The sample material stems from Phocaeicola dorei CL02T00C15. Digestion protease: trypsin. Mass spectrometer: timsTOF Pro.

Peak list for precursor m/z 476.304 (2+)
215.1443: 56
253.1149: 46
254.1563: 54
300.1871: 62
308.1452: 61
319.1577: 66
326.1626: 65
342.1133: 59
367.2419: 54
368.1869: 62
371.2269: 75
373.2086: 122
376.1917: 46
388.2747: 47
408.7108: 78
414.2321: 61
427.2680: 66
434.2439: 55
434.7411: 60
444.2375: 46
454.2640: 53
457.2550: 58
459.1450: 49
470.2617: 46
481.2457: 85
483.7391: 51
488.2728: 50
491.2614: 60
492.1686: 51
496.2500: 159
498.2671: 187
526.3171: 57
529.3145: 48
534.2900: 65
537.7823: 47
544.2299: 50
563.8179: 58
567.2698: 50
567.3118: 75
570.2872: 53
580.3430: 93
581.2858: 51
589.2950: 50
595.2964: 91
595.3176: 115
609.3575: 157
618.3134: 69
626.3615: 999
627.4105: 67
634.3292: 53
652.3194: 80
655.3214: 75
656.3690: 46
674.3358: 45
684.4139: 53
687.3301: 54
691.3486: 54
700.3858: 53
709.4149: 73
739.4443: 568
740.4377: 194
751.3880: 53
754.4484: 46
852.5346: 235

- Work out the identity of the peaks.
  y3 = 373.21 | y4 = 529.31 | y5 = 626.36 | y6 = 739.44 | y7 = 852.53

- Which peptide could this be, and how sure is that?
  VLLPRPEK [confident, 99%]

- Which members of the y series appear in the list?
  y3, y4, y5, y6 and y7.

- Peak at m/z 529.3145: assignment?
  Peak at m/z 529.3145, assigned y4: the last 4 residues (RPEK), charge 1+.

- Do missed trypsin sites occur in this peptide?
  No site was missed.